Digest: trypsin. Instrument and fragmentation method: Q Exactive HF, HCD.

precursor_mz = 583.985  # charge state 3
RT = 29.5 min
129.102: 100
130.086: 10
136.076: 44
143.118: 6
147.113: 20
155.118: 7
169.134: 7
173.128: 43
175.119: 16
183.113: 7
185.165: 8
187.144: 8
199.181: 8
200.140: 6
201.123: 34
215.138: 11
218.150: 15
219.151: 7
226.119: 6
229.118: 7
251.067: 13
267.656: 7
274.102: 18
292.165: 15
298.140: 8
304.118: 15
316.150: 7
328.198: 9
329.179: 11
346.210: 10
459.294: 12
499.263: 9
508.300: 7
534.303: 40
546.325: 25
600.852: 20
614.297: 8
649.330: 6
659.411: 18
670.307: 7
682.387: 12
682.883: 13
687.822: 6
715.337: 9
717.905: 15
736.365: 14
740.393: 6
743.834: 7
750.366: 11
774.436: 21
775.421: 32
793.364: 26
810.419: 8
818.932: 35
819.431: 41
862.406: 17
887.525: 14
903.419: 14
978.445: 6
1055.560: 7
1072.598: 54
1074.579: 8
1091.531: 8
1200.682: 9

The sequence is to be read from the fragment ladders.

Given a precursor m/z of 583.985 and a charge of 3+, the neutral mass equals 1748.933 Da.

y series from the C-terminal end, starting value H2O + H+ (19.018):
y1 147.113: +128.095 = K
y2 218.150: +71.037 = A
y3 346.210: +128.060 = Q
y4 459.294: +113.084 = L/I
y5 546.325: +87.031 = S
y6 659.411: +113.086 = L/I
y7 774.436: +115.025 = D
y8 887.525: +113.089 = L/I
y10 1072.598: +185.073 = maybe A + N, or G + Q; order not shown
y11 1200.682: +128.084 = K
Step from the final y ion to the whole peptide (MH+): 549.26 = a gap that this step does not resolve

b ladder, starting at 1.007 for a proton, read from the N-terminus:
b2 201.123: +200.116 = maybe L/I + S, or T + V; order not shown
b3 316.150: +115.027 = D
b(n) 1091.531: +775.381 = a gap that this step does not resolve

The complement of y 1200.682 lies 234.12 from b 316.150: maybe A + Y, or F + S, or H + P; order not shown

Combined: {200.116}D{234.12}K{185.073}LDLSLQAK. These steps give only the mass of each gap. Read L as L or I.

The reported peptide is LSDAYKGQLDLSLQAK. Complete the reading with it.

Gap 200.116 -> LS (200.116)
Gap 234.12 -> AY (234.100)
Gap 185.073 -> GQ (185.080)
Total: 1748.931 Da calculated, 1748.933 Da from the precursor.

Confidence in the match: 99%
Explained peaks:
ion	m/z
y1-H2O	129.102
y1-NH3	130.086
immonium Y	136.076
y1	147.113
a2	173.128
b2-H2O	183.113
y2-H2O	200.140
b2	201.123
y2	218.150
internal-LD	229.118
internal-SDA	274.102
internal-YK	292.165
b3-H2O	298.140
b3	316.150
y3-H2O	328.198
y3-NH3	329.179
y3	346.210
y4	459.294
y9^2	508.300
y5	546.325
y11^2	600.852
y6	659.411
y12^2	682.387
y12^2 isotope	682.883
y13^2	717.905
y7	774.436
y14^2	775.421
y15-NH3^2	810.419
y15^2	818.932
y15^2 isotope	819.431
y8	887.525
y10-NH3	1055.560
y10	1072.598
b10	1091.531
y11	1200.682